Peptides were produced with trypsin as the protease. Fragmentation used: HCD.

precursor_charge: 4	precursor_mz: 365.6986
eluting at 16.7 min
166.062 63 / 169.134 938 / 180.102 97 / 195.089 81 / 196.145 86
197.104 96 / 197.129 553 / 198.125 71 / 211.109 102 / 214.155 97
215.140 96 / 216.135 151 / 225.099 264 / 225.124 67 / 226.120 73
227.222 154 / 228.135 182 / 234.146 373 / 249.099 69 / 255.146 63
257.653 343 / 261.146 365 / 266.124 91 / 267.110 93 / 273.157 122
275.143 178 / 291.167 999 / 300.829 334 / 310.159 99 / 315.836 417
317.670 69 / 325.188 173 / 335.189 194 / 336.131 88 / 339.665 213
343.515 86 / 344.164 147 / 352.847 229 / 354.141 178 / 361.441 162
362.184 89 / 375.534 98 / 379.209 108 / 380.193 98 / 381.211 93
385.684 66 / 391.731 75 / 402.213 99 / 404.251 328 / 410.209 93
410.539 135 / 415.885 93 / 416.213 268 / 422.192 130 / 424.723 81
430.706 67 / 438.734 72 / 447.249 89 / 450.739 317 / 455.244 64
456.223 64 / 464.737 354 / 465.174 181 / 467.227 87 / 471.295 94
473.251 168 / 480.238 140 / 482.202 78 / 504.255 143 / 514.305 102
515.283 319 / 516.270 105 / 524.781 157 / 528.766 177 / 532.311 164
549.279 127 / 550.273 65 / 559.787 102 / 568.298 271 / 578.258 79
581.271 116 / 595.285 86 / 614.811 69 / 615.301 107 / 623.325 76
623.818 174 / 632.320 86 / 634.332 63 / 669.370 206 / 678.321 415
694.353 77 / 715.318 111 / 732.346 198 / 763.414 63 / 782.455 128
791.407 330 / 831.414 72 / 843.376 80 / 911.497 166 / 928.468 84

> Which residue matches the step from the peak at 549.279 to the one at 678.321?
The residue mass of glutamate (E) is 129.043, which matches the gap of 129.042.

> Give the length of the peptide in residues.
13 amino acid residues.

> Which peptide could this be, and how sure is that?
PVQSHEIHQIGSK - 99%

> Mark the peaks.
ion	m/z
a2	169.13
internal-SH-CO	197.10
b2	197.13
y2-H2O	216.14
internal-SH	225.10
internal-VQ	228.14
y2	234.15
internal-HE-H2O	249.10
y5-H2O²⁺	257.65
internal-HQ	266.12
internal-HE	267.11
y3-H2O	273.16
b5²⁺	275.14
y3	291.17
b8³⁺	310.16
b3	325.19
y6²⁺	335.19
internal-SHE-H2O	336.13
b6²⁺	339.67
b9³⁺	352.85
internal-SHE	354.14
p-NH3⁴⁺	361.44
internal-HEI-H2O	362.18
internal-IHQ	379.21
internal-HEI	380.19
y7²⁺	391.73
y4	404.25
y8-H2O²⁺	447.25
b8-NH3²⁺	456.22
b8²⁺	464.74
internal-SHEI	467.23
internal-QSHE	482.20
y5-H2O	514.31
y5-NH3	515.28
y9-NH3²⁺	516.27
y9²⁺	524.78
b9²⁺	528.77
y5	532.31
b5	549.28
y10-NH3²⁺	559.79
y10²⁺	568.30
y11-H2O²⁺	623.33
y11-NH3²⁺	623.82
y6	669.37
b6	678.32
a7	763.41
y7	782.46
b7	791.41
y8	911.50
b8	928.47